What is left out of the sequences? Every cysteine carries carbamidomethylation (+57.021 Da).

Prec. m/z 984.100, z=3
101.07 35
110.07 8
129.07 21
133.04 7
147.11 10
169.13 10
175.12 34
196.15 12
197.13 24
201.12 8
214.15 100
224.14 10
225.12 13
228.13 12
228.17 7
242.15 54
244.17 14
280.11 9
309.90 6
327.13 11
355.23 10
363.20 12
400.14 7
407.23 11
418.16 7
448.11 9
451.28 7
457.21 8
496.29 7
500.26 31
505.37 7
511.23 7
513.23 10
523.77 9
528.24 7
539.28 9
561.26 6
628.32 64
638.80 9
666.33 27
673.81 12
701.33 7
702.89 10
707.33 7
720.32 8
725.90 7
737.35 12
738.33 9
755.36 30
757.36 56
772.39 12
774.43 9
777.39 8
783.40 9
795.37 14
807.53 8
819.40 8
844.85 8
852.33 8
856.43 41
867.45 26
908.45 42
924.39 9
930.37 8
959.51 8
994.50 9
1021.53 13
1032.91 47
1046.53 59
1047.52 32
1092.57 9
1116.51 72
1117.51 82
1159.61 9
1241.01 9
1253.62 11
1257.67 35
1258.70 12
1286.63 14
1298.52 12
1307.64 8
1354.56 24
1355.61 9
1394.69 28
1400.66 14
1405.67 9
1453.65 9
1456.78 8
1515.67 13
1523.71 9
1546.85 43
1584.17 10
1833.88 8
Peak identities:
  175.12 y1 +R
  363.20 y3 +TS
  500.26 y4 +H
  628.32 y6 +GA
  757.36 y7 +E
  856.43 y8 +V
  1116.51 y10 +ME
  1286.63 y12 +GL
  1400.66 y13 +N
  1515.67 y14 +D
  924.39 y17++ +CGD
  1032.91 y19++ +GC
  1241.01 y23++
  1354.56 y25++ +LN
  242.15 b2 +QI
  355.23 b3 +L
  772.39 b7
  224.14 b2-H2O
  225.12 b2-NH3
  539.28 b5-NH3
  755.36 b7-NH3
  867.45 b8-H2O
  101.07 a1
  214.15 a2
  129.07 int GA
  228.13 int LN
  418.16 int NSDT
  110.07 immonium H
  133.04 immonium C(cam)
  1117.51 y10 iso1
Best match: QILNSDTIGCCGDDNGLMEVEGAHTSR via the M+1 peak - highly likely
Modified residues: only the fixed ones
Formula: C116H189N37O47S3
Monoisotopic mass: 2948.2699 Da
Backbone bonds with an ion: 16 of 26
Protein's organism: Homo sapiens
Neutral mass: 2949.278 Da (M+1 peak)

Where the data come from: Organism of origin: Homo sapiens. Proteolysis was carried out with trypsin. The method of fragmentation was HCD.